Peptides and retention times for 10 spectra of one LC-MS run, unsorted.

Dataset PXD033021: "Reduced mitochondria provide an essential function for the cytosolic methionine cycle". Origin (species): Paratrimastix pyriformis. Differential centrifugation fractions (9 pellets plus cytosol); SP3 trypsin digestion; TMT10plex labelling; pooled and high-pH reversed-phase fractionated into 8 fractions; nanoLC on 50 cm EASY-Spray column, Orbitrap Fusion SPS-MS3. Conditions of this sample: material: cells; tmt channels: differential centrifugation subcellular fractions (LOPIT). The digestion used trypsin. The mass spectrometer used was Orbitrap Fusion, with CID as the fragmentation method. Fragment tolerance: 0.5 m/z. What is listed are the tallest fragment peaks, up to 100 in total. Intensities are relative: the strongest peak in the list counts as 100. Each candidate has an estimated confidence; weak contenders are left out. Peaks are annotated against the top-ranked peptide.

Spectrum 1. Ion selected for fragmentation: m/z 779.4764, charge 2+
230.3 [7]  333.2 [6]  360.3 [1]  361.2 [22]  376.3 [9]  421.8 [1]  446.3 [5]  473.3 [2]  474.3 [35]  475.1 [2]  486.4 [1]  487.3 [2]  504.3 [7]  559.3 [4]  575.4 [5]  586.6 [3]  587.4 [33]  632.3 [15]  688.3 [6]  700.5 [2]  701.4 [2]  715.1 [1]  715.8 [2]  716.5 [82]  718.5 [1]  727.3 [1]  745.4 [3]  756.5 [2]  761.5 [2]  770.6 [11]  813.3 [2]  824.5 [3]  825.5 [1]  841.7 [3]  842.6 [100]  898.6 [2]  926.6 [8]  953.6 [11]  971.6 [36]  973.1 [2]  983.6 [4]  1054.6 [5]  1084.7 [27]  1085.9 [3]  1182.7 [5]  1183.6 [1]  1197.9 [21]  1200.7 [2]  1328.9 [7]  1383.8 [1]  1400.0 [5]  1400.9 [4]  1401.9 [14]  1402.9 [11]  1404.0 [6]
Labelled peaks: 842.6 y6+ | 716.5 b4+ | 971.6 y7+ | 474.3 b2+ | 587.4 b3+ | 1084.7 y8+ | 361.2 b1+ | 1197.9 y9+ | 632.3 y4+ | 770.6 precursor-H2O++ | 953.6 y7-H2O+ | 376.3 y1+ | 926.6 b6+ | 504.3 y2+ | 688.3 a4+ | 333.2 a1+ | 1182.7 b9+ | 575.4 y3+ | 1054.6 b8+ | 446.3 a2+ | 983.6 b7+ | 745.4 y5+ | 824.5 y6-H2O+ | 475.1 b2+ isotope | 1183.6 b9+ isotope | 486.4 y2-H2O+
Rank 1: [TMT6plex]-MLIEPLGAQK[TMT6plex], 99%
Recorded at 111.2 min

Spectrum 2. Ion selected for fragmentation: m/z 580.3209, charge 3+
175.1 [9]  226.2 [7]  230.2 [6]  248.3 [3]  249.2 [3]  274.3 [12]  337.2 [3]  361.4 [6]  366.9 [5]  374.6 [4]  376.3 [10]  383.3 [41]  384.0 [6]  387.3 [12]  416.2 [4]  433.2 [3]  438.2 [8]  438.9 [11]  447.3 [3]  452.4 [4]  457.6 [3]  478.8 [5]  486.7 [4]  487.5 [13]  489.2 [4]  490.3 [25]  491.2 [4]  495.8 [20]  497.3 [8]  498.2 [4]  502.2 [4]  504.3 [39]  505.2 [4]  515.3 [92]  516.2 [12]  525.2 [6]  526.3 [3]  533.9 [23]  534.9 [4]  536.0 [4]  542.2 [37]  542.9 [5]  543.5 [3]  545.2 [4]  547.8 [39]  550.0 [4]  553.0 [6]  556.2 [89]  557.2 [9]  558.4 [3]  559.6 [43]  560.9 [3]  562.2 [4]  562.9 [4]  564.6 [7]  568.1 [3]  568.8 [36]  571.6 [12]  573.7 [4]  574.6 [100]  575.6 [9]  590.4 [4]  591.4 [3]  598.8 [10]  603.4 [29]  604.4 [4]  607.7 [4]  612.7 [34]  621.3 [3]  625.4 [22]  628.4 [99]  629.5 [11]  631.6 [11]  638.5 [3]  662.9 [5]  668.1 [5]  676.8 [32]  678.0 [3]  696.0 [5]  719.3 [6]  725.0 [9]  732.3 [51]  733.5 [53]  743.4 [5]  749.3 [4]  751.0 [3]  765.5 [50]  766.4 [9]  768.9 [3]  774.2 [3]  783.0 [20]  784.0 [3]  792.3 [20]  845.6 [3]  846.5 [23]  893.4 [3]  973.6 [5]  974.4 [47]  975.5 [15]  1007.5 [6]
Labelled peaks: 574.6 precursor-H2O+++ | 628.4 y5+ | 515.3 y4+ | 556.2 b7++ | 733.5 b10++ | 732.3 b4+ | 765.5 y6+ | 974.4 b6+ | 383.3 y6++ | 504.3 y8++ | 568.8 y9++ | 612.7 b8++ | 676.8 b9++ | 603.4 b3+ | 490.3 b2+ | 846.5 b5+ | 625.4 y10++ | 783.0 b11++ | 975.5 b6+ isotope | 387.3 y3+ | 274.3 y2+ | 516.2 y4+ isotope | 629.5 y5+ isotope | 766.4 y6+ isotope | 175.1 y1+ | 497.3 y4-H2O+ | 1007.5 y8+ | 361.4 b1+ | 491.2 b2+ isotope | 604.4 b3+ isotope | 447.3 y7++
Rank 1: [TMT6plex]-MELENQHIQLVR, 99%
Recorded at 84.1 min

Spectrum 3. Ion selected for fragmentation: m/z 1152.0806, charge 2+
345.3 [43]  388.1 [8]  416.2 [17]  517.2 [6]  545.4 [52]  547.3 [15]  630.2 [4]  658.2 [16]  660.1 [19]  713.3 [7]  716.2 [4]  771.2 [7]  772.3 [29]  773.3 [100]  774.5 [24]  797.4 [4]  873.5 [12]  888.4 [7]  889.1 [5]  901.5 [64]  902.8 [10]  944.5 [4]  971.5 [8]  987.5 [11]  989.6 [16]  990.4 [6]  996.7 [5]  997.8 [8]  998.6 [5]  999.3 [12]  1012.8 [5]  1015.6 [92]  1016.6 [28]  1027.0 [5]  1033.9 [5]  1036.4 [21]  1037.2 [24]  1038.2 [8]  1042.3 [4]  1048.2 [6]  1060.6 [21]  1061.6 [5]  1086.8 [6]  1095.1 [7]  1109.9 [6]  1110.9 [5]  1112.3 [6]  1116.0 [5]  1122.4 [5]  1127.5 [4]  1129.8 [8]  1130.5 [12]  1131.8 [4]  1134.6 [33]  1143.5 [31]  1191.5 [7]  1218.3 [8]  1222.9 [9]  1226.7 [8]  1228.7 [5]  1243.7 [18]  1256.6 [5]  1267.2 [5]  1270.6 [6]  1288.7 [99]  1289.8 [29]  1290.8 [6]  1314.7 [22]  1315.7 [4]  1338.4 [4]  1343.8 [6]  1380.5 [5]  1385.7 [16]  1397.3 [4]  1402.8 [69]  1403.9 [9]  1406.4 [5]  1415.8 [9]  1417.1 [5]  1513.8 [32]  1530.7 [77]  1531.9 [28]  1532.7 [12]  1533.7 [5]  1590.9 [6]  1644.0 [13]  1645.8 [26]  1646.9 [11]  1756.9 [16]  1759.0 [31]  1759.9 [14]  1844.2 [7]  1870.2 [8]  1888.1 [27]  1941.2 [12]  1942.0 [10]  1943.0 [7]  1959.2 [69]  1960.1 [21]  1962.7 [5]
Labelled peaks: 773.3 y7+ | 1288.7 y12+ | 1015.6 b6+ | 1530.7 b11+ | 1959.2 b15+ | 1402.8 y13+ | 901.5 b5+ | 545.4 b2+ | 345.3 y3+ | 1513.8 b11-NH3+ or y14-H2O+ | 1143.5 precursor-H2O++ | 1759.0 y16+ | 772.3 b4+ | 1289.8 y12+ isotope | 1531.9 y14+ | 1016.6 b6+ isotope | 1888.1 y17+ | 1645.8 y15+ | 774.5 y7+ isotope | 1314.7 b9+ | 1060.6 y10+ | 1960.1 b15+ isotope | 1243.7 b8+ | 416.2 b1+ | 989.6 y9+ | 1385.7 y13-NH3+ | 1756.9 b13+ | 547.3 y5+ | 1759.9 y16+ isotope | 1644.0 b12+ | 1532.7 y14+ isotope | 873.5 a5+ | 1646.9 y15+ isotope | 987.5 a6+ | 1415.8 b10+ | 1403.9 y13+ isotope | 1226.7 b8-NH3+ | 888.4 y8+ | 517.2 a2+ | 1270.6 y12-H2O+ | 1061.6 y10+ isotope | 944.5 y17++ | 1315.7 b9+ isotope
Rank 1: [TMT6plex]-WELNENPMATDLLSDGIR, 99%
Recorded at 146.8 min

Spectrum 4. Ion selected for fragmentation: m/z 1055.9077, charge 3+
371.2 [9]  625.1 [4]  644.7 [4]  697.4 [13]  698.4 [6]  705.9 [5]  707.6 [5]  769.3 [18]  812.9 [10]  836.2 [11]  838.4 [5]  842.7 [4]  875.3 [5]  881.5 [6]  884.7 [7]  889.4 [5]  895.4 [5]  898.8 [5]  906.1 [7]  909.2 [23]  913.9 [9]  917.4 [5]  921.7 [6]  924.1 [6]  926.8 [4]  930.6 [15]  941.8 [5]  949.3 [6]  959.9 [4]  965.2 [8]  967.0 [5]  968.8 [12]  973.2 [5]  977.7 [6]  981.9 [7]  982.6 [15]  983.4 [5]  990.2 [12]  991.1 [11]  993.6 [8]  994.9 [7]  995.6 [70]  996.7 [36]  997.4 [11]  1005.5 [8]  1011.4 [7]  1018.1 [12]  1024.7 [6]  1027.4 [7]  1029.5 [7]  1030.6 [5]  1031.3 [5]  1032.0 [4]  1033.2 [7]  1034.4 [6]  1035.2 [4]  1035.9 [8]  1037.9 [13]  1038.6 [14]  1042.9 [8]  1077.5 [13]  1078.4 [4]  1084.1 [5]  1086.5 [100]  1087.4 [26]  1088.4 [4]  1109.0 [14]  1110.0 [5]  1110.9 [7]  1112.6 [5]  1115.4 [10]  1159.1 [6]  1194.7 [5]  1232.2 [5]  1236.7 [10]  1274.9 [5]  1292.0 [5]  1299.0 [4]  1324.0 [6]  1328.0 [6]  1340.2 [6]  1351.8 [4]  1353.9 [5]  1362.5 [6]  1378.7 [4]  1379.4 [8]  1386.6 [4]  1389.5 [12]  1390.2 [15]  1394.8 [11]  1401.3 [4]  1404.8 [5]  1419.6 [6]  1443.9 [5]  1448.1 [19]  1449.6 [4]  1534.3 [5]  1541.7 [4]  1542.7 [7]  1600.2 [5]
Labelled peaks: 1086.5 b18++ | 995.6 y9+ | 996.7 y9+ isotope | 909.2 b15++ | 1448.1 b25++ | 769.3 y7+ | 982.6 b7+ | 697.4 b4+ | 1389.5 b24-H2O++ | 1394.8 b11+ | 1236.7 y11+ | 812.9 y15++ | 371.2 y3+ | 698.4 b4+ isotope | 881.5 b6+ | 983.4 b7+ isotope | 1194.7 b9+
Rank 1: [TMT6plex]-LLQLPSTPDEAFGAM[Oxidation]IQLPEPTTVVPR, 99%
Recorded at 164.2 min

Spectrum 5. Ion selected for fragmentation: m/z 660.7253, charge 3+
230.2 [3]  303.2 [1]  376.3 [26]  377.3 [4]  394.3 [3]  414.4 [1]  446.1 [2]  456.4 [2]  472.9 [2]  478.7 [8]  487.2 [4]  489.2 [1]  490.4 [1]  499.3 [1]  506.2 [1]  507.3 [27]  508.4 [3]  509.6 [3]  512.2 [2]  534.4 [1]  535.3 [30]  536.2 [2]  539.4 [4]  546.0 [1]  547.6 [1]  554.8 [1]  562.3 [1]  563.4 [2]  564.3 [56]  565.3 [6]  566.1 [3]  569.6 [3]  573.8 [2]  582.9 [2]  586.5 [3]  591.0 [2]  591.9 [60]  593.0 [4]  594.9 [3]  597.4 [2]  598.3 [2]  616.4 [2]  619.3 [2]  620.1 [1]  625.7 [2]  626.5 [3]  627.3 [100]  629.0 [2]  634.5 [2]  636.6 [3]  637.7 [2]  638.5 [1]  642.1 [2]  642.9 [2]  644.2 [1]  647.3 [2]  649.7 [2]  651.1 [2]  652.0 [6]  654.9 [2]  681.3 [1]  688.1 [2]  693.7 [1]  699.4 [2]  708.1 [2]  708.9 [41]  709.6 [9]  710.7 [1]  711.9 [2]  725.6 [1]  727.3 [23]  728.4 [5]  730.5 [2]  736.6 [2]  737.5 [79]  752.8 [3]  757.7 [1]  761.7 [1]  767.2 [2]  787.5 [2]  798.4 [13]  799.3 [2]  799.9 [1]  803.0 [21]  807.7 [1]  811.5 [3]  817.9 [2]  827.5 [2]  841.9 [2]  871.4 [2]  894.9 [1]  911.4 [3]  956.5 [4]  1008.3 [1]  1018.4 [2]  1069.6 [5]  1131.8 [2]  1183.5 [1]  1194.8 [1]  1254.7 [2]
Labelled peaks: 627.3 b10++ | 737.5 b12++ | 591.9 b9++ | 564.3 y3+ | 708.9 b11++ | 535.3 b8++ | 507.3 y2+ | 376.3 y1+ | 727.3 y4+ | 803.0 b13++ | 798.4 y5+ | 478.7 b7++ | 565.3 y3+ isotope | 1069.6 b8+ | 377.3 y1+ isotope | 956.5 b7+ | 911.4 y6+ | 586.5 b4+ | 508.4 y2+ isotope | 799.3 y5+ isotope | 699.4 b5+ | 456.4 y6++
Rank 1: [TMT6plex]-TVVGLQELIAYGMK[TMT6plex], 99%
Recorded at 151.7 min

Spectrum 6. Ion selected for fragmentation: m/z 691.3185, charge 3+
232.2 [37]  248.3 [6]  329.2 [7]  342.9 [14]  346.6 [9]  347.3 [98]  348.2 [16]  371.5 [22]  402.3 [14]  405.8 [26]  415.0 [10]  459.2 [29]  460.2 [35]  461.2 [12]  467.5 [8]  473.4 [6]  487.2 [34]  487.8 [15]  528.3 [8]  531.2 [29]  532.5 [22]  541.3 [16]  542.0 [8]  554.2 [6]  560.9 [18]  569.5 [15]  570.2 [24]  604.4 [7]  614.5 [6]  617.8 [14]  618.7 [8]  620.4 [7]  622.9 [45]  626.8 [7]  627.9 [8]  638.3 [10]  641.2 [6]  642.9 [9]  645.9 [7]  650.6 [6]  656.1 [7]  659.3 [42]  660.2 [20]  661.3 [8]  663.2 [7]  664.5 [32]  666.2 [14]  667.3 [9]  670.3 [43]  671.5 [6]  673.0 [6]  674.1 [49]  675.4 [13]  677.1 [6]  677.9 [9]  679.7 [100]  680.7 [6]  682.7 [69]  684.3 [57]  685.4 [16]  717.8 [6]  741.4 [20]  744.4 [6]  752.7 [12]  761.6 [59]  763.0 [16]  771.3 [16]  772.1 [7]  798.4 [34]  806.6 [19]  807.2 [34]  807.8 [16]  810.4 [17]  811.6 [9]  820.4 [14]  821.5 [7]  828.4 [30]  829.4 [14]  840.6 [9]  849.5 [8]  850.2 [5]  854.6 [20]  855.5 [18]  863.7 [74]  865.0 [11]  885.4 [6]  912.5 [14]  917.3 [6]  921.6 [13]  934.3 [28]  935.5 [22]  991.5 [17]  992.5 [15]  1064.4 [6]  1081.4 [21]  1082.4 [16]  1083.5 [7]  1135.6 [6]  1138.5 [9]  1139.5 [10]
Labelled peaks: 347.3 y3+ | 863.7 b14++ | 684.3 b5+ | 622.9 y10++ | 232.2 y2+ | 460.2 y4+ | 807.2 y14++ or b13++ | 487.2 b8-H2O++ | 828.4 b7+ | 459.2 b3+ | 531.2 y5+ | 934.3 y8+ | 570.2 b9++ | 1081.4 y9+ | 741.4 b6+ | 560.9 b9-H2O++ | 991.5 b8+ | 810.4 b7-H2O+ | 685.4 b5+ isotope | 1082.4 y9+ isotope | 771.3 b12++ | 541.3 y9++ | 617.8 b10-H2O++ | 820.4 y7+ | 829.4 b7+ isotope | 666.2 y11++ or b5-H2O+ | 402.3 b2+ | 461.2 y4+ isotope | 1138.5 b9+ | 811.6 b7-H2O+ isotope | 626.8 b10++ | 329.2 y3-H2O+ | 821.5 y7+ isotope | 917.3 y8-NH3+
Rank 1: [TMT6plex]-TAGPQGSYM[Oxidation]NEC[Carbamidomethyl]AIDGR, 99%
Recorded at 62.9 min

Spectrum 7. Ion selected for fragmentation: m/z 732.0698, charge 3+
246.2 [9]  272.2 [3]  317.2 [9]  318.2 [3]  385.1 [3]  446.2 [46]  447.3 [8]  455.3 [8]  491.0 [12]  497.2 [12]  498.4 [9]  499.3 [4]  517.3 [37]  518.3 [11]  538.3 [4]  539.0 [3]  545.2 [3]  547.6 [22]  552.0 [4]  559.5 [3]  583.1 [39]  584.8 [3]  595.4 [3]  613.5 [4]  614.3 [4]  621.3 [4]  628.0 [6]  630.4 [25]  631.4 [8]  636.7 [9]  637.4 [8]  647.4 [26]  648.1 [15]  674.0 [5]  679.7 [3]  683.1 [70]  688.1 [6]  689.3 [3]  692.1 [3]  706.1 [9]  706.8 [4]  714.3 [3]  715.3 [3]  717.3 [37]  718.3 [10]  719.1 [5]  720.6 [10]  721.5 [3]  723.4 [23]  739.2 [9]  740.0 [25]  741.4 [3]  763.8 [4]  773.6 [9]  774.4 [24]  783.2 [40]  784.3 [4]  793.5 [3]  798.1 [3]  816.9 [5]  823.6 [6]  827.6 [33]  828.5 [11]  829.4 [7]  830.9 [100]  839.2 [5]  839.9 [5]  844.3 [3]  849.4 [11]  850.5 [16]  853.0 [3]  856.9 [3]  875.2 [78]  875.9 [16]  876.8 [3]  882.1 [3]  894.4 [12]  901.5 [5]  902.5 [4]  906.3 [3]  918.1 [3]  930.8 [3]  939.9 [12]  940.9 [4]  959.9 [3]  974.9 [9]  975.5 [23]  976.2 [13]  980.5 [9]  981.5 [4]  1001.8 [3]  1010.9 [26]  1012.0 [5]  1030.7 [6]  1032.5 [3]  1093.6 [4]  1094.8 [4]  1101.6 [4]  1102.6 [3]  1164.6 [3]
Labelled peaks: 875.2 b16++ | 683.1 b12++ | 446.2 y4+ | 783.2 b14++ | 583.1 b10++ | 517.3 y5+ | 717.3 y7+ | 1010.9 b19++ | 647.4 b11++ | 630.4 y6+ | 975.5 b18++ | 723.4 b5+ | 939.9 b17++ | 497.2 b3+ | 849.4 y17++ | 518.3 y5+ isotope | 718.3 y7+ isotope | 246.2 y2+ | 739.2 b13++ | 980.5 b8+ | 317.2 y3+ | 447.3 y4+ isotope | 631.4 y6+ isotope | 1030.7 y10+ | 901.5 y9+ | 1101.6 y11+ | 1093.6 b9+ | 981.5 b8+ isotope | 1102.6 y11+ isotope | 1164.6 b10+
Rank 1: [TMT6plex]-GPIPEEGALAEALSLAEAAR, 99%
Recorded at 158.3 min

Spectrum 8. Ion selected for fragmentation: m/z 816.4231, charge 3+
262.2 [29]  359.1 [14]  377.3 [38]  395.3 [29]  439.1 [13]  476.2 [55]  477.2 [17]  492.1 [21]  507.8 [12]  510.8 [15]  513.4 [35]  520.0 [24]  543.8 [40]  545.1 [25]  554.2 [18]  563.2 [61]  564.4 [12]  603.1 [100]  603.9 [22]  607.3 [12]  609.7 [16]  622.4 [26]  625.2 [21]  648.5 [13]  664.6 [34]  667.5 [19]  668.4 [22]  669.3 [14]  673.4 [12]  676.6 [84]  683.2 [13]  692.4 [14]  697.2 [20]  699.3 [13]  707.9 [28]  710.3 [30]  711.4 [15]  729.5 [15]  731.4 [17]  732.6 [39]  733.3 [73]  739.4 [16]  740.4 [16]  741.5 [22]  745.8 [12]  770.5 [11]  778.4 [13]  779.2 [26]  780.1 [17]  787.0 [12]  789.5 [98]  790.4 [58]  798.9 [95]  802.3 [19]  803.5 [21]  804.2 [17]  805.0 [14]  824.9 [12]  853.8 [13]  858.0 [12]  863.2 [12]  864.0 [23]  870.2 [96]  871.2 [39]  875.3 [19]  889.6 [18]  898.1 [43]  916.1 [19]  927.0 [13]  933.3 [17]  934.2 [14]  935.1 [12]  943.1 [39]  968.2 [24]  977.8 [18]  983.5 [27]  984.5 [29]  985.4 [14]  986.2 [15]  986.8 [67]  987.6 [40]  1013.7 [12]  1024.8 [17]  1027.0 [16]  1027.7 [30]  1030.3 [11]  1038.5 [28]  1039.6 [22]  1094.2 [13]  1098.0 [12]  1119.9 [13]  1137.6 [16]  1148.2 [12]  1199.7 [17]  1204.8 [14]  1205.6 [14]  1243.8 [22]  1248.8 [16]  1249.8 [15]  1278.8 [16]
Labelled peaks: 603.1 b9++ | 789.5 b12++ | 676.6 b10++ | 733.3 b11++ | 986.8 b15++ | 563.2 y5+ | 476.2 y4+ | 943.1 b14++ | 377.3 y3+ | 664.6 b4+ | 710.3 y6+ | 262.2 y2+ | 983.5 y8+ | 622.4 y10++ | 889.6 b6+ | 477.2 y4+ isotope | 711.4 y6+ isotope | 729.5 y12++ | 692.4 y6-H2O+ | 359.1 y3-H2O+ | 564.4 y5+ isotope
Rank 1: [TMT6plex]-SLSFPQTDVFLIC[Carbamidomethyl]FSVDSR, 99%
Recorded at 166.3 min

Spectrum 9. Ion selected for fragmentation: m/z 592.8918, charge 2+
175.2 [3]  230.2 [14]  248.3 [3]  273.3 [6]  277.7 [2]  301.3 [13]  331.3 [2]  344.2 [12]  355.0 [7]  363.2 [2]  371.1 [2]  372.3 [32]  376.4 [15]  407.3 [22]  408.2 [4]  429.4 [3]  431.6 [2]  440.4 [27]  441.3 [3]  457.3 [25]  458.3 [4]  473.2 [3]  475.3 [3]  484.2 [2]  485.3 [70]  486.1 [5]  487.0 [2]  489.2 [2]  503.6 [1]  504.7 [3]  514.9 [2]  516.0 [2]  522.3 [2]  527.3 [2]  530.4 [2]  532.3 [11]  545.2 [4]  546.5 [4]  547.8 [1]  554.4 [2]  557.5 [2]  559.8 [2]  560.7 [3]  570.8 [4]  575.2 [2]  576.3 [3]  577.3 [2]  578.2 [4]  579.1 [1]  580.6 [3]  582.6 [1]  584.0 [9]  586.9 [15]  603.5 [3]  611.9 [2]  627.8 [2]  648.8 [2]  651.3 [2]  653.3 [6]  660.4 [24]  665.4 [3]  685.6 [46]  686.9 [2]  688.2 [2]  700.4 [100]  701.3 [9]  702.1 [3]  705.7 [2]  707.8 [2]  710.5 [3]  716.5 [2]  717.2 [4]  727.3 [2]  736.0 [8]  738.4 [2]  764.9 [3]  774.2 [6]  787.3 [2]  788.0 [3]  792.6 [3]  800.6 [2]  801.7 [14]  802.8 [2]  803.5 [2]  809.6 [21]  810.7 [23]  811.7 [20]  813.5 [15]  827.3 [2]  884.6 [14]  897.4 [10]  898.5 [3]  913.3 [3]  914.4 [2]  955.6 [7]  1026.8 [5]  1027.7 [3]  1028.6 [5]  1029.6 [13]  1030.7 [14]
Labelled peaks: 700.4 y5+ | 485.3 b3+ | 372.3 b2+ | 457.3 a3+ or y2-H2O+ | 407.3 y6++ | 809.6 b7+ | 376.4 y1+ | 813.5 y6+ | 884.6 y7+ | 301.3 b1+ | 344.2 a2+ | 532.3 y3+ | 701.3 y5+ isotope | 584.0 precursor-H2O++ | 273.3 a1+ | 653.3 b5+ | 486.1 b3+ isotope | 710.5 b6+ | 603.5 y4+ | 475.3 y2+
Rank 1: [TMT6plex]-AALPAGVK[TMT6plex], 99%
Recorded at 76.2 min

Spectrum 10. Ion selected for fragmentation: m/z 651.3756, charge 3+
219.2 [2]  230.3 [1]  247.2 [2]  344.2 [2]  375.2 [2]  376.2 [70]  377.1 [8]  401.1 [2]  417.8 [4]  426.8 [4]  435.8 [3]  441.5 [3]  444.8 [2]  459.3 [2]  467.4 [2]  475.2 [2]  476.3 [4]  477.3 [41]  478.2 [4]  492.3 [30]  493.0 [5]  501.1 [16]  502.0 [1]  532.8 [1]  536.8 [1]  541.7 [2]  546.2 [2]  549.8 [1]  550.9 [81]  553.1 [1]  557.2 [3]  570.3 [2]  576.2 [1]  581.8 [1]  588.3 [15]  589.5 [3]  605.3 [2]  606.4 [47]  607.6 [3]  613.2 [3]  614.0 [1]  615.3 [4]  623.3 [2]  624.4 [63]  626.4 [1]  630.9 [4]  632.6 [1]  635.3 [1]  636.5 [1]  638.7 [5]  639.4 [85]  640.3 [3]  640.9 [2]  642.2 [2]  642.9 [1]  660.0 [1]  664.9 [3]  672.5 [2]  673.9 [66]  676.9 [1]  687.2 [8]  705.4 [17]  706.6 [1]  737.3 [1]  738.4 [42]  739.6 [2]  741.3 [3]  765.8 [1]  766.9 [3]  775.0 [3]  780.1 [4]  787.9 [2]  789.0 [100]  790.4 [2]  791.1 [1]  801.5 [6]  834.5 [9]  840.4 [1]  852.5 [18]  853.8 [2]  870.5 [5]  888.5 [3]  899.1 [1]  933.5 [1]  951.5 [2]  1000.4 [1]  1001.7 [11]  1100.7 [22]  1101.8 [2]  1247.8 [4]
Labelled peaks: 789.0 b13++ | 550.9 b9++ | 376.2 y1+ | 673.9 b11++ | 624.4 b10++ | 606.4 y3+ | 738.4 b12++ | 477.3 y2+ | 492.3 b8-H2O++ | 1100.7 b9+ | 852.5 y5+ | 705.4 y4+ | 501.1 b8++ | 588.3 y3-H2O+ | 1001.7 b8+ | 834.5 y5-H2O+ | 377.1 y1+ isotope | 801.5 b6+ | 870.5 b7-H2O+ | 478.2 y2+ isotope | 780.1 b13-H2O++ | 426.8 y5++ | 476.3 y6++ | 615.3 b10-H2O++ | 613.2 b4-H2O+ | 888.5 b7+ | 435.8 b7-H2O++ | 607.6 y3+ isotope | 664.9 b11-H2O++ | 1101.8 b9+ isotope | 951.5 y6+ | 706.6 y4+ isotope | 614.0 b4-H2O+ isotope
Rank 1: [TMT6plex]-ANTDGLSLVFVETK[TMT6plex], 99%
Recorded at 129.1 min